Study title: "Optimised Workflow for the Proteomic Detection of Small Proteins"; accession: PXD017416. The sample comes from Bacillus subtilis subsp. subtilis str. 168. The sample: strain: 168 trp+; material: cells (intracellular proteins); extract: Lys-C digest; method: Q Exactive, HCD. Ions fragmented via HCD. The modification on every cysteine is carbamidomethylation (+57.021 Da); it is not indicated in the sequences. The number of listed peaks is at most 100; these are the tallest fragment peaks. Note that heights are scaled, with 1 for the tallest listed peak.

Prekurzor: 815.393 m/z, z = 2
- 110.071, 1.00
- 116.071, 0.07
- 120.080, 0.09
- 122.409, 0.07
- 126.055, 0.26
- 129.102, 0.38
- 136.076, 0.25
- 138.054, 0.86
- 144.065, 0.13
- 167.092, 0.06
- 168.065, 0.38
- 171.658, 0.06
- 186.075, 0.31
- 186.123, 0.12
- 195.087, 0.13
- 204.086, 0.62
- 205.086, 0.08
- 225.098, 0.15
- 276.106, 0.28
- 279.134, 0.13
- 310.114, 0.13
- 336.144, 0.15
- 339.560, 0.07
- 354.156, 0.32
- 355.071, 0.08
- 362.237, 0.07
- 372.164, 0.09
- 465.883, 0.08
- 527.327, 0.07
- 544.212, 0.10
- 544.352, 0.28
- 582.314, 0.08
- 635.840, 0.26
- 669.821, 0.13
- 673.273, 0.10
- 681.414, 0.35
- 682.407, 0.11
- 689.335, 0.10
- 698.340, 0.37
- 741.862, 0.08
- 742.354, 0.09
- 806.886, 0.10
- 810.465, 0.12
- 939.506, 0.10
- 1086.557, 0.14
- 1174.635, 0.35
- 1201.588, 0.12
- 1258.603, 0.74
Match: FSHGDFEEHGARIK - near certain
Chemical formula: C72H104N22O22
Theoretical neutral mass: 1628.7696 Da
Bond coverage: 9 of 13
Order taken from the database: G10-K14
Annotation:
imm. H 110.07
imm. F 120.08
y1-H2O 129.10
HG-CO internal 167.09
HG internal 195.09
SH internal 225.10
HGD internal 310.11
b3-H2O 354.16
b3 372.16
y5-NH3 527.33
b5 544.21
y5 544.35
b6-H2O 673.27
y6 681.41
y12-H2O^2+ 689.34
y12^2+ 698.34
y13^2+ 741.86
p-NH3^2+ 806.89
y7 810.47
y8 939.51
y9 1086.56
y10 1201.59
y11 1258.60